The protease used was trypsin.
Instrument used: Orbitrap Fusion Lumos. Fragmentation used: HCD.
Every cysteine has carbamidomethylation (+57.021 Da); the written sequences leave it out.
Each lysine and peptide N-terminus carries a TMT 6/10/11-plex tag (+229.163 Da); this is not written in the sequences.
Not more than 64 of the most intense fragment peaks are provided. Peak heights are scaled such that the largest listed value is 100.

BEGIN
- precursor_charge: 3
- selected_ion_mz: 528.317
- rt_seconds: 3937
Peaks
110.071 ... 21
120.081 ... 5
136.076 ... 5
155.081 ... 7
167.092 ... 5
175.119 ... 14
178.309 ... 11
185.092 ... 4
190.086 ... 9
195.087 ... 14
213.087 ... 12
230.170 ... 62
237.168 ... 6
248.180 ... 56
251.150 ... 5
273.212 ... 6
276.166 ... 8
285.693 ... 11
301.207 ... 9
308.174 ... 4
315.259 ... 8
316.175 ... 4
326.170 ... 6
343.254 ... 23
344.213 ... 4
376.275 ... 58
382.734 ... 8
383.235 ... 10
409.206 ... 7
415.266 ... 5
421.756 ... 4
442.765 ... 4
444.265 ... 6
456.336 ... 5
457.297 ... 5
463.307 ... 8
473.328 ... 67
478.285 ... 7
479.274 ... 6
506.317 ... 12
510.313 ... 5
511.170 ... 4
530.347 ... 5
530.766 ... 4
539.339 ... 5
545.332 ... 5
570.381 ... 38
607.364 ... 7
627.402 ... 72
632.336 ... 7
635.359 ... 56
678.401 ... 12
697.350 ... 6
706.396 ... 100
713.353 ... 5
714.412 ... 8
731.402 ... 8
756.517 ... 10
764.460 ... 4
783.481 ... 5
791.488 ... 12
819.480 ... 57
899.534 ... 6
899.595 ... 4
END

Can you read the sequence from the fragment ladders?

The precursor appears at m/z 528.317 with charge 3+; its neutral mass is 1581.929 Da.

y series, read from the C-terminus, starting from water plus a proton (19.018):
y1 376.275: +357.257 = K(+229.16)
y2 473.328: +97.053 = P
y3 570.381: +97.053 = P
y4 627.402: +57.021 = G
y5 764.460: +137.058 = H
Final y -> MH+: 818.48 = an unresolved gap

From the N-terminus, the b series, with one proton (1.007) as its origin:
b1 343.254: +342.247 = L/I with the terminal +229.16
b2 506.317: +163.063 = Y
b3 635.359: +129.042 = E
b4 706.396: +71.037 = A
b5 819.480: +113.084 = L/I

The peptide matched here is LYEALHGPPK; its mass is calculated as 1581.928 Da. The mass differences alone cannot distinguish L from I.

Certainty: secure
What each peak is: y1 at 376.275, y2 at 473.328, y2(2+) at 237.168, y3 at 570.381, y3(2+) at 285.693, y4 at 627.402, y5 at 764.460, y5(2+) at 382.734, b1 at 343.254, b2 at 506.317, b3 at 635.359, b4 at 706.396, b5 at 819.480, a1 at 315.259, a3 at 607.364, a4 at 678.401, a5 at 791.488, int. GP at 155.081, int. HG-28 at 167.092, int. HG at 195.087, int. LH at 251.150, int. LHG at 308.174, H immonium at 110.071, Y immonium at 136.076, whole tag at 230.170